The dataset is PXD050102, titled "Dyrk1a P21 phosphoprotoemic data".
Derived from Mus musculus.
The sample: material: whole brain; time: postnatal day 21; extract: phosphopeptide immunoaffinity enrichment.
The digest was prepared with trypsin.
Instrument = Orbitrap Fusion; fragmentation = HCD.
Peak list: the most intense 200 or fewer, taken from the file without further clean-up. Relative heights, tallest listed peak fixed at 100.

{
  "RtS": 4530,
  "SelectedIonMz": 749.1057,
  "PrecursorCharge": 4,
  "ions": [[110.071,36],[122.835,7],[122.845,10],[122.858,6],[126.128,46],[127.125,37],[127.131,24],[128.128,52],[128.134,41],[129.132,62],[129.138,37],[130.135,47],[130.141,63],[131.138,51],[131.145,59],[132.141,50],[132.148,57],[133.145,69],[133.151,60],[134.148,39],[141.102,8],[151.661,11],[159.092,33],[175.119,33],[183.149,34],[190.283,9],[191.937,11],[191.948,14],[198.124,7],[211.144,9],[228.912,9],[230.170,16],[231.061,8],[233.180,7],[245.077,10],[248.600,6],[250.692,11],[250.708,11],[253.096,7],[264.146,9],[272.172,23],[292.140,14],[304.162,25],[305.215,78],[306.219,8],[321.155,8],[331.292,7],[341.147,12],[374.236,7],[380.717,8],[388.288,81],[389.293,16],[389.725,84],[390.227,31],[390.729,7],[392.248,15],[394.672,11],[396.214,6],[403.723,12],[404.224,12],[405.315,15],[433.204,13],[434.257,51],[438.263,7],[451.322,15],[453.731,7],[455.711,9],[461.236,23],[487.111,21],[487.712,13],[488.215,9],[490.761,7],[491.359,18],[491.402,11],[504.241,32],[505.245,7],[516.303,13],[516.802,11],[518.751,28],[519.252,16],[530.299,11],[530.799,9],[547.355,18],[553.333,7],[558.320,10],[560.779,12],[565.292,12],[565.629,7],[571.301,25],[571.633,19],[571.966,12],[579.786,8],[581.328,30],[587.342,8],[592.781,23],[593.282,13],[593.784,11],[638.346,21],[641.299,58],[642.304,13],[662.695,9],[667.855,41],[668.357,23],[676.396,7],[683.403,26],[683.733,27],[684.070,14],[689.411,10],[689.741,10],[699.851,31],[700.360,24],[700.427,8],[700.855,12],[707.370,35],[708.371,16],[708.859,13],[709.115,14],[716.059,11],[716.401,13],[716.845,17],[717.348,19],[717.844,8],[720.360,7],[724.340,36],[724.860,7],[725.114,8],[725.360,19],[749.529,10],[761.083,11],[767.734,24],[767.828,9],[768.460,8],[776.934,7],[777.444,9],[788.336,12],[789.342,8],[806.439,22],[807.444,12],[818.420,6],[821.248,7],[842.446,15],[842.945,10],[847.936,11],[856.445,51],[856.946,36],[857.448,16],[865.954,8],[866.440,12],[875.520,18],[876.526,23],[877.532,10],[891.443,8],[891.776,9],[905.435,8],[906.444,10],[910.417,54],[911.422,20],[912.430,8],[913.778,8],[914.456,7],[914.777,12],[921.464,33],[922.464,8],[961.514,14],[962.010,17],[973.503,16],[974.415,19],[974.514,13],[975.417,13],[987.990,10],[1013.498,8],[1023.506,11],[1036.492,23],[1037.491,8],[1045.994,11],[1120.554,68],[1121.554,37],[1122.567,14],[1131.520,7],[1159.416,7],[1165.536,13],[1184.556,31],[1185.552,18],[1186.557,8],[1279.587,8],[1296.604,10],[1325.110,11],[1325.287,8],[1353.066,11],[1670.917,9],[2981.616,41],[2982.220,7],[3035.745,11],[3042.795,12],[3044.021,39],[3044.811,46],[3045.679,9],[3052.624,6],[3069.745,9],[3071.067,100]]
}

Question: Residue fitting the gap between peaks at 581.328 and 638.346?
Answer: The gap amounts to 57.018; the matching residue is glycine (G) at residue mass 57.021.

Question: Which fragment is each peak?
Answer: 110.071 imm(H); 126.128 reporter; 127.125 reporter; 127.131 reporter; 128.128 reporter; 128.134 reporter; 129.132 reporter; 129.138 reporter; 130.135 reporter; 130.141 reporter; 131.138 reporter; 131.145 reporter; 132.141 reporter; 132.148 reporter; 133.145 reporter; 133.151 reporter; 134.148 reporter; 159.092 imm(W); 175.119 y1; 304.162 y2; 305.215 intact tag; 306.219 intact tag M+1; 321.155 y5^2; 394.672 y6^2; 433.204 y3; 434.257 b1; 455.711 y7-CH4SO^2; 487.712 y7^2; 488.215 y7^2 M+1; 504.241 y4; 505.245 y4 M+1; 553.333 a2; 560.779 y9-CH4SO^2; 581.328 b2; 592.781 y9^2; 593.282 y9^2 M+1; 593.784 y9^2 M+2; 638.346 b3; 641.299 y5; 642.304 y5 M+1; 676.396 int(ENK[TMTpro]); 707.370 b4-H3PO4; 708.371 b4-H3PO4 M+1; 724.340 y6-CH4SO; 788.336 y6; 789.342 y6 M+1; 806.439 b5-H3PO4; 807.444 b5-H3PO4 M+1; 856.445 b10-H3PO4^2; 856.946 b10-H3PO4^2 M+1; 857.448 b10-H3PO4^2 M+2; 865.954 y11^2; 905.435 b10^2; 910.417 y7-CH4SO; 911.422 y7-CH4SO M+1; 912.430 y7-CH4SO M+2; 921.464 b6-H3PO4; 922.464 b6-H3PO4 M+1; 961.514 b12-H3PO4^2; 962.010 b12-H3PO4^2 M+1; 974.415 y7; 975.417 y7 M+1; 987.990 y13^2; 1023.506 y8-CH4SO; 1036.492 b7-H3PO4; 1037.491 b7-H3PO4 M+1; 1120.554 y9-CH4SO; 1121.554 y9-CH4SO M+1; 1122.567 y9-CH4SO M+2; 1165.536 b8-H3PO4; 1184.556 y9; 1185.552 y9 M+1; 1186.557 y9 M+2; 1279.587 b9-H3PO4

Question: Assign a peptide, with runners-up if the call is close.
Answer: [TMTpro]-EFGS[Phospho]VDDENK[TMTpro]PIWM[Oxidation]HAEER
ID confidence: confident

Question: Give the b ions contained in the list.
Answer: b1, b2, b3 and b10.